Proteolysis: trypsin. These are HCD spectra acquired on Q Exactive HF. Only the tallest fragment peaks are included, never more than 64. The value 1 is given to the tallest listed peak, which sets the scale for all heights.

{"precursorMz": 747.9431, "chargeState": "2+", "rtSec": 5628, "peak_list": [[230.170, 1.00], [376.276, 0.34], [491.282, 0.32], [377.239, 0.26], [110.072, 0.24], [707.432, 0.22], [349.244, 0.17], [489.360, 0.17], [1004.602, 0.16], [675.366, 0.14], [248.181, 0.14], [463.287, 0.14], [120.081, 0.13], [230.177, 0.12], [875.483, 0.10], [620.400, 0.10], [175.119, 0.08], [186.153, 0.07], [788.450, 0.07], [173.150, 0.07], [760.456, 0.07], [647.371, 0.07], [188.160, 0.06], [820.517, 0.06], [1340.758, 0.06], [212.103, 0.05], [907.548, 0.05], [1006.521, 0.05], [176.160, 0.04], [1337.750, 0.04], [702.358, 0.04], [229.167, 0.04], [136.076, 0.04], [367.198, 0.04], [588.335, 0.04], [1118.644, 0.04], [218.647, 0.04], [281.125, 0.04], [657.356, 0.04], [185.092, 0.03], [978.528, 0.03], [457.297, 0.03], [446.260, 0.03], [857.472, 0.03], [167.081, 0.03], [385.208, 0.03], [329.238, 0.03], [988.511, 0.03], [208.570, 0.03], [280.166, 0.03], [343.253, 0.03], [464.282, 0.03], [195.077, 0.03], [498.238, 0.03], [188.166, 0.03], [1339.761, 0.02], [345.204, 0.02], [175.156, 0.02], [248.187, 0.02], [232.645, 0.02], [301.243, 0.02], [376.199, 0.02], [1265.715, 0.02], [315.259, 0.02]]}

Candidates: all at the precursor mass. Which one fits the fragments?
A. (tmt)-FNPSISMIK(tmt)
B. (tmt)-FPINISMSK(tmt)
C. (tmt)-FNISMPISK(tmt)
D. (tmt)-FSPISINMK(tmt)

A; (tmt)-FNPSISMIK(tmt).

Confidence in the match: 99%
Peak identities:
* 120.08 = immonium F
* 167.08 = int(PS-H2O)
* 185.09 = int(PS)
* 212.10 = int(NP)
* 230.17 = cleaved tag
* 349.24 = a1
* 376.28 = y1
* 377.24 = b1
* 385.21 = int(PSIS)
* 463.29 = a2
* 489.36 = y2
* 491.28 = b2
* 588.34 = b3
* 620.40 = y3
* 647.37 = a4
* 657.36 = b4-H2O
* 675.37 = b4
* 707.43 = y4
* 760.46 = a5
* 788.45 = b5
* 820.52 = y5
* 857.47 = b6-H2O
* 875.48 = b6
* 907.55 = y6
* 978.53 = a7
* 988.51 = b7-H2O
* 1004.60 = y7
* 1006.52 = b7
* 1118.64 = y8